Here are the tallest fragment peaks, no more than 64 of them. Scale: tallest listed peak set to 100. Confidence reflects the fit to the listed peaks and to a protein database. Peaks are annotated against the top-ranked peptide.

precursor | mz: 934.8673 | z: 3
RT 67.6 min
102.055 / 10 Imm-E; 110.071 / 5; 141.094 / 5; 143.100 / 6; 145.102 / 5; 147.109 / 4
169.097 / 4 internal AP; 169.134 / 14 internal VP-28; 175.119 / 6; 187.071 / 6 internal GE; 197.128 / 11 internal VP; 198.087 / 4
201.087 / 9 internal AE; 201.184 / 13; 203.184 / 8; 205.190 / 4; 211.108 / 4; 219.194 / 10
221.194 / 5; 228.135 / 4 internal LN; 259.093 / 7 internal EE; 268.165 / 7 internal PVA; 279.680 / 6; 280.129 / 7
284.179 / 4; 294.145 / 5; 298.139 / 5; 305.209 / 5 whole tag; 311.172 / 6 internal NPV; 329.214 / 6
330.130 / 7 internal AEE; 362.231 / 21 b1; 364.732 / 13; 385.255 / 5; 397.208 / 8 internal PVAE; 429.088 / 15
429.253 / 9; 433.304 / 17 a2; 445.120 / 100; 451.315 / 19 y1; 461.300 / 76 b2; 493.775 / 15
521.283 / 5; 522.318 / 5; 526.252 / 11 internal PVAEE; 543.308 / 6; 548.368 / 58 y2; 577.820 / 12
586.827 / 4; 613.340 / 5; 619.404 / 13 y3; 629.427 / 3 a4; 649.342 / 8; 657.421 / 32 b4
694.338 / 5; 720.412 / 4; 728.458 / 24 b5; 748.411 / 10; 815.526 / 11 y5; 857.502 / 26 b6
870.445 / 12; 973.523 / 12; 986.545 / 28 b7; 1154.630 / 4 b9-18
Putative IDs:
  (+304.21)-GVPVAEEVSALFAGELNPVAPK(+304.21) (prob. 90%)
Modified residues: an iTRAQ 8-plex tag on the N-terminus and an iTRAQ 8-plex tag on K22 | Chemical formula: C114[13C]14H208N30[15N]2O37 | Calculated monoisotopic mass: 2801.5789 Da | Mass error: +0.4 ppm | Protein match: AP-3 complex subunit delta-1 (Ap3d1, F7F0K5) | Protein positions: 589-610 | Precursor neutral mass: 2801.580 Da | Residues the ladder does not order: P3-V4, V8-N17, P18-V19

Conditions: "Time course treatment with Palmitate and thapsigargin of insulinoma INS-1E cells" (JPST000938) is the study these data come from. organism=Rattus rattus. Conditions of this sample: material: INS-1E insulinoma cells; strain: INS-1E. The digesting enzyme was trypsin. Acquisition details: instrument LTQ Orbitrap Velos, fragmentation HCD.